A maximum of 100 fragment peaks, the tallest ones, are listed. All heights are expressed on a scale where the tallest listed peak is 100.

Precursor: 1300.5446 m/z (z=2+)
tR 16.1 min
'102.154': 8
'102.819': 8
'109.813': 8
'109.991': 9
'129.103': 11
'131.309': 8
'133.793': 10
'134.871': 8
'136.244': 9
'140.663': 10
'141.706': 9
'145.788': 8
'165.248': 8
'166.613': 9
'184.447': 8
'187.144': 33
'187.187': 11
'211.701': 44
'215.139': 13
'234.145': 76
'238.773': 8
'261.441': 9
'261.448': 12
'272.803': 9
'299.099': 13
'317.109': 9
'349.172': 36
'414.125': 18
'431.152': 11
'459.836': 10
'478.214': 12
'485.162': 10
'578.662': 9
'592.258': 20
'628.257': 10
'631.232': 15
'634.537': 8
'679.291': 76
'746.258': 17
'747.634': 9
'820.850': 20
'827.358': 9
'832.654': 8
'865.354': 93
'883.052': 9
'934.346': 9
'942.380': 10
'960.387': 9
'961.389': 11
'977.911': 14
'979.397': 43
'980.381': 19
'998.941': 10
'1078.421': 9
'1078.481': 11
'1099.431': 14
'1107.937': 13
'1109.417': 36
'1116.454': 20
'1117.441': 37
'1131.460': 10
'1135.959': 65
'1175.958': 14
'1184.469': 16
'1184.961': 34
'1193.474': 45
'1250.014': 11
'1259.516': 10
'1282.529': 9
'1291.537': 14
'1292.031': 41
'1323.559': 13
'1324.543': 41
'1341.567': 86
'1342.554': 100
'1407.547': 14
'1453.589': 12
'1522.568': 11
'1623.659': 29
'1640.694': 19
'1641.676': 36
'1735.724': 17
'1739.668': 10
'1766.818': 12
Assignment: TLN[Deamidated]GGSDAQDGNQPQHNGESNEDSK (confidence 0.98)
Modifications: deamidation on N3; Theoretical neutral mass: 2599.0655 Da; Mass error: +3.5 ppm; Backbone bonds with an ion: 15 of 24; Protein match: PC4 and SFRS1-interacting protein (PSIP1, O75475); Protein positions: 477-501; Observed mass: 2599.075 Da; Stretches of unproven order: G4-D7, A8-D10, G11-N12, P14-Q15, G18-E19, S24-K25
Marked peaks: y(2) (234.145), y(3) (349.172), y(4) (478.214), y(5) (592.258), y(6) (679.291), y(8) (865.354), y(9) (979.397), y(10) (1116.454), y(12) (1341.567), y(15) (1640.694), y(15)^2+ (820.850), y(18)^2+ (977.911), y(22)^2+ (1135.959), y(23)^2+ (1193.474), y(24)^2+ (1250.014), b(2) (215.139), b(10) (960.387), b(12) (1131.460), b(13) (1259.516), b(17) (1735.724), y(1)-H2O (129.103), y(10)-NH3 (1099.431), y(12)-H2O (1323.559), y(12)-NH3 (1324.543), y(15)-NH3 (1623.659), y(23)-H2O^2+ (1184.469), y(23)-NH3^2+ (1184.961), b(7)-H2O (628.257), b(9)-H2O (827.358), a(2) (187.144), prec-H2O^2+ (1291.537), prec-NH3^2+ (1292.031), int. N[Deamidated]GGS (317.109)

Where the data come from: Origin (species): Homo sapiens. Sample conditions: material: T lymphocyte nuclei; extract: TiO2 phosphopeptide enrichment; silac mix: resting vs IL-2 stimulated 5 min. The enzyme used for digestion was trypsin. MS2 fragmentation method: HCD.